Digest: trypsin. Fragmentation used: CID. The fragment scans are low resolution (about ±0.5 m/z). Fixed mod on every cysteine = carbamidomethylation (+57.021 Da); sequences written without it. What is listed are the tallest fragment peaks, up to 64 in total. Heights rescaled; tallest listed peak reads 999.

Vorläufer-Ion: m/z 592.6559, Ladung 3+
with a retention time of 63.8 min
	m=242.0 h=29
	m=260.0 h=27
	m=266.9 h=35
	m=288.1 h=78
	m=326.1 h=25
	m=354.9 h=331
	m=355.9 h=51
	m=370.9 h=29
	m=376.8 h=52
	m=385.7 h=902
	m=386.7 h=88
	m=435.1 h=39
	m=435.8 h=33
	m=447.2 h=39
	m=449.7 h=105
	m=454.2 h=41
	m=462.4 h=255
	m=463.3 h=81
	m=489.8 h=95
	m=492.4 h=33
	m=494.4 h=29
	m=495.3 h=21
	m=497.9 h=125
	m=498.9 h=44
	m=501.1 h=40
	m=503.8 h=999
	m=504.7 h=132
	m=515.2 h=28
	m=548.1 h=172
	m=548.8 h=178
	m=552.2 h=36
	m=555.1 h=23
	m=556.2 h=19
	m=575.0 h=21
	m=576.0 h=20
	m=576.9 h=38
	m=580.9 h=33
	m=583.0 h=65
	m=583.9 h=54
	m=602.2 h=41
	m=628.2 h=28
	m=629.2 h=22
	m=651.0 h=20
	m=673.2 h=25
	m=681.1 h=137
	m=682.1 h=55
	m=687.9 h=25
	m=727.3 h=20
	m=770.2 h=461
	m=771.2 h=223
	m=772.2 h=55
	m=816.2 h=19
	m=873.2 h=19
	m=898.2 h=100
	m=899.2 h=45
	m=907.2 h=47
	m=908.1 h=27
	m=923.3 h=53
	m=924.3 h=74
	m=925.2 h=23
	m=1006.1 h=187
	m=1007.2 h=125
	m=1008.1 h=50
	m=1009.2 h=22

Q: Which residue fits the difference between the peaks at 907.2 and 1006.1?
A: The step is 98.9; valine (V) has residue mass 99.1 and matches it.

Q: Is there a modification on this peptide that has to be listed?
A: No, there is none to report.

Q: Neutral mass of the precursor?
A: 1774.946 Da, the result of (m/z minus 1.00728) times 3.

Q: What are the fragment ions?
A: 260.0: y2; 385.7: y8(2+); 435.1: y9(2+); 454.2: b8(2+); 501.1: y5; 503.8: b9(2+); 548.1: y11(2+); 552.2: b10(2+); 602.2: y6; 673.2: y7; 681.1: b6; 682.1: b6 13C; 687.9: b13(2+); 770.2: y8; 771.2: y8 13C; 907.2: b8; 908.1: b8 13C; 1006.1: b9; 1007.2: b9 13C

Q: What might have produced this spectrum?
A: DDHSLIPEVPATVAAIK (confidence 99%)

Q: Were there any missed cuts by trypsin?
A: No site was missed.

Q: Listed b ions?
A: b6, b8, b9, b10 and b13.

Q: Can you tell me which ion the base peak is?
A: Ion b9(2+) is the peak at m/z 503.8: the first 9 residues (DDHSLIPEV), charge 2+.

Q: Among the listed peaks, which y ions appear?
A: y2, y5, y6, y7, y8, y9 and y11.